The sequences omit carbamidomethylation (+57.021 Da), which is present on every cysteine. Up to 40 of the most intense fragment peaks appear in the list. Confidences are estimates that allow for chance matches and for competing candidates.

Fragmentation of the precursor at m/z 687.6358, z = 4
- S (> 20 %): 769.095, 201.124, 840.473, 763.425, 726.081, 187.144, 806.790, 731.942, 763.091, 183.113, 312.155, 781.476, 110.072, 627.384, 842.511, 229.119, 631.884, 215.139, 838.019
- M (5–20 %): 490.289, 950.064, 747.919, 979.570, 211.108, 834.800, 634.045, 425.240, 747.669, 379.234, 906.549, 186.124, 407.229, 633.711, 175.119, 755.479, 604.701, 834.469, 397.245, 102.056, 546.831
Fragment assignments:
175.119: y1
627.384: y5
755.479: y6
842.511: y7
979.570: y8
490.289: y8++
546.831: y9++
631.884: y11++
731.942: y13++
781.476: y14++
838.019: y15++
906.549: y16++
604.701: y16+++
950.064: y17++
633.711: y17+++
726.081: y19+++
769.095: y20+++
806.790: y21+++
840.473: y22+++
229.119: b2
211.108: b2-H2O
312.155: b3-H2O
425.240: b4-H2O
102.056: a1
201.124: a2
187.144: internal TL-CO
215.139: internal TL
110.072: H immonium
634.045: y17+++ iso1
Interpretation: EVTLENYSHLVSLGILHSKPELIR, 99%
PTMs: none | Elemental formula: C124H203N33O37 | Precursor error: +4.5 ppm | Protein: Zinc finger protein 337 (ZNF337, Q9Y3M9) | Residues: 39-62 | Neutral mass: 2746.514 Da

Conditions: Source species: Homo sapiens. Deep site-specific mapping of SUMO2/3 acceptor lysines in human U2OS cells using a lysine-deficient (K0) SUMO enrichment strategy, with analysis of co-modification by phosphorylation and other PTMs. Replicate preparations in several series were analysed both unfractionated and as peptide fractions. Sample conditions: strain: U2OS; material: cells; method: Q Exactive HF; fraction: F6. The proteins underwent trypsin digestion. For these spectra the fragmentation method was HCD.